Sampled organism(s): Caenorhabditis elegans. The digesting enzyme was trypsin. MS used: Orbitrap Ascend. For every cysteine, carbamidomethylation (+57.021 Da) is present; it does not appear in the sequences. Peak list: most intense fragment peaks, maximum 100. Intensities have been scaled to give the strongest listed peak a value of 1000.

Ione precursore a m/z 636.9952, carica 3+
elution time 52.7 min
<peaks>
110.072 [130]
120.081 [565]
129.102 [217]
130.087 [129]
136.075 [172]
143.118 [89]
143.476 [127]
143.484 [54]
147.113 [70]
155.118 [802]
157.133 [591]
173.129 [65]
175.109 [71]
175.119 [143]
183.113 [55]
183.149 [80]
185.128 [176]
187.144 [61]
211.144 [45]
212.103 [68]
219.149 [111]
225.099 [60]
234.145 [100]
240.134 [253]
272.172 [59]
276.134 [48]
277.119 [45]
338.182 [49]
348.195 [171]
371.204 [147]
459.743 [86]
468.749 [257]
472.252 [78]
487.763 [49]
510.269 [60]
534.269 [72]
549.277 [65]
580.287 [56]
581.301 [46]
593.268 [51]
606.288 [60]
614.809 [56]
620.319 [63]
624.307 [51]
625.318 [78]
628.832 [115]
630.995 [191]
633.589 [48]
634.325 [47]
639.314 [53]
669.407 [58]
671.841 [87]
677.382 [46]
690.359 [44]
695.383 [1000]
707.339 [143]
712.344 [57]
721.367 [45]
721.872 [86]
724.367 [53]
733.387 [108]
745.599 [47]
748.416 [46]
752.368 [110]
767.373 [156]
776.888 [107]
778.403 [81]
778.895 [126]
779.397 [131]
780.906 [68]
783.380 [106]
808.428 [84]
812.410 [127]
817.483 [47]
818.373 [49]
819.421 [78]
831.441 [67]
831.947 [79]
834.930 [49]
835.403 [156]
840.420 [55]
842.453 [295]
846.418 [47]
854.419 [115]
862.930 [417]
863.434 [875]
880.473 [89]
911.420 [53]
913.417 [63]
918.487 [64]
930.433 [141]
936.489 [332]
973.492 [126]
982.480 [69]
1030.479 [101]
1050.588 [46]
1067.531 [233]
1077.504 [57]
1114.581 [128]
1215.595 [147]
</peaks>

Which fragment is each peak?
110.072: imm H; 120.081: imm F; 129.102: y1-H2O; 130.087: y1-NH3; 147.113: y1; 157.133: a2; 185.128: b2; 212.103: int PN; 225.099: int SH; 234.145: y2; 338.182: int SHI; 348.195: y6²⁺; 371.204: y3; 459.743: b9-H2O²⁺; 468.749: b9²⁺; 472.252: int FPNI; 534.269: b10²⁺; 549.277: int PNIHS; 581.301: b6; 630.995: prec-H2O³⁺; 695.383: y6; 724.367: y12-H2O²⁺; 776.888: y13²⁺; 808.428: b8; 812.410: y14²⁺; 842.453: y7; 854.419: y15-NH3²⁺; 862.930: y15²⁺; 918.487: b9-H2O; 936.489: b9; 973.492: y8; 1067.531: b10; 1215.595: y10

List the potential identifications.
ALTASHINQMFPNIHSK, confident, 99%

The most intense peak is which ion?
It is y6 at m/z 695.383: the last 6 residues (PNIHSK), charge 1+.

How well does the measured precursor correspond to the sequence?
The deviation from the calculated m/z of 636.9965 is -2.0 ppm.

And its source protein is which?
Condensin complex subunit dpy-26 (dpy-26, G5EGE9), residues 960 to 976.